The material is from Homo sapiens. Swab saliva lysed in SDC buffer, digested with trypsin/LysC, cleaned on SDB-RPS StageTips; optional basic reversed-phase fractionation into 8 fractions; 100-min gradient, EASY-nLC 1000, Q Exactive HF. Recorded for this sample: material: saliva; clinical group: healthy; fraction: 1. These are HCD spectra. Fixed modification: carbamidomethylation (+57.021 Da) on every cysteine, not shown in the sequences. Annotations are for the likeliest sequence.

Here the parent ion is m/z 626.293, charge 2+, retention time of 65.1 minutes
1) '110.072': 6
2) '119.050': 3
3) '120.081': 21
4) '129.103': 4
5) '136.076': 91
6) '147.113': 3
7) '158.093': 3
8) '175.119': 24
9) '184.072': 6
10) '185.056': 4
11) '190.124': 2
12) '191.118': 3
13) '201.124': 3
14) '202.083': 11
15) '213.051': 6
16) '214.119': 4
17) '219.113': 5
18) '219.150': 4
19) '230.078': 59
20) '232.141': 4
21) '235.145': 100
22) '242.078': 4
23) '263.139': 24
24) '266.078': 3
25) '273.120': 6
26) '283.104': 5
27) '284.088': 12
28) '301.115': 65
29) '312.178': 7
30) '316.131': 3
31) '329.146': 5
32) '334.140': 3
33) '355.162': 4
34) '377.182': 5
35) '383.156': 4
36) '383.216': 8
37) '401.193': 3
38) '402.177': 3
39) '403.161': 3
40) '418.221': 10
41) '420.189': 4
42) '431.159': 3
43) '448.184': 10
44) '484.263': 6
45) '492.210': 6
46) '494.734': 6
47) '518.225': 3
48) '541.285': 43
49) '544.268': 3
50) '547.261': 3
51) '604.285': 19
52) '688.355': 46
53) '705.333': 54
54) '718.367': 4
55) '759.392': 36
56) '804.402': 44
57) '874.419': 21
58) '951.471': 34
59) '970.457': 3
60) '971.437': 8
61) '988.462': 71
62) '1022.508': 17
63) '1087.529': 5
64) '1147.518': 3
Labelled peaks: 175.119 = y1 +R, 312.178 = y2 +H, 383.216 = y3 +A, 484.263 = y4 +T, 541.285 = y5 +G, 688.355 = y6 +F, 759.392 = y7 +A, 874.419 = y8 +D, 988.462 = y9 +N, 494.734 = y9++, 1087.529 = y10 +V, 544.268 = y10++, 263.139 = b2 +YV, 377.182 = b3 +N, 492.210 = b4 +D, 158.093 = y1-NH3, 970.457 = y9-H2O, 971.437 = y9-NH3, 235.145 = a2, 191.118 = internal AF-CO, 202.083 = internal ND-CO, 214.119 = internal VN, 219.113 = internal AF, 230.078 = internal ND, 301.115 = internal NDA, 329.146 = internal VND, 334.140 = internal DAF, 448.184 = internal NDAF, 110.072 = imm H, 120.081 = imm F, 136.076 = imm Y
Interpretation: YVNDAFGTAHR isolated at M+1 (confidence 90%)
Elemental formula: C55H79N17O17
Calculated monoisotopic mass: 1249.5840 Da
Intensity explained: 71%
Measured neutral mass: 1250.571 Da (M+1 peak)
Order not shown by the fragments: none